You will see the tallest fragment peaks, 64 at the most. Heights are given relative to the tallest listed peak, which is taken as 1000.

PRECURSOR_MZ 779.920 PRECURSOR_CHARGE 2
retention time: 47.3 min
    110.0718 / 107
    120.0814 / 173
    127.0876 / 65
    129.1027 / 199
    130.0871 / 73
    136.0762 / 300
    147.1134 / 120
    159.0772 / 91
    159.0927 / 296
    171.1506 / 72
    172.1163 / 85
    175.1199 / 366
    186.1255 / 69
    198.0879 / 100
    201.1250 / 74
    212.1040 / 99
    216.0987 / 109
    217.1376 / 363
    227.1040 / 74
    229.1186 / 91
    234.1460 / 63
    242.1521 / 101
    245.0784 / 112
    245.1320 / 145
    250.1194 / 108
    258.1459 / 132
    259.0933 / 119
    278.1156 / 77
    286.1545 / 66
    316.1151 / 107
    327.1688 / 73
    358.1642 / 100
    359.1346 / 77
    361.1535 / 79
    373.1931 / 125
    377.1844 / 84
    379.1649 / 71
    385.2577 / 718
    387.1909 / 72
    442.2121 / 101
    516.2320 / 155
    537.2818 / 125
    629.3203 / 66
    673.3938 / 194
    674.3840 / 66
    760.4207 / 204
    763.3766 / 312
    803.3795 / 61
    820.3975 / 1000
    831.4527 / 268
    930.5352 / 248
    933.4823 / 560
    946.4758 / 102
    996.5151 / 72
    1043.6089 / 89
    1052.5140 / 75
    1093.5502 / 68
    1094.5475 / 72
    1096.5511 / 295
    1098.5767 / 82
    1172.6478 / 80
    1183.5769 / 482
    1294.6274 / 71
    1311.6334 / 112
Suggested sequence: SAVEEIVASPASAISK, 99%
Monoisotopic mass: 1557.8250 Da
Matched intensity: 20%
Cleavages seen: 10 of 15
Precursor neutral mass: 1557.825 Da
Labelled peaks: 147.11 = y1, 234.15 = y2, 673.39 = y7, 760.42 = y8, 831.45 = y9, 930.54 = y10, 1043.61 = y11, 1172.65 = y12, 159.08 = b2, 258.15 = b3, 387.19 = b4, 516.23 = b5, 629.32 = b6, 129.10 = y1-H2O, 130.09 = y1-NH3

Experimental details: Digest: trypsin. Fragmentation mode: HCD.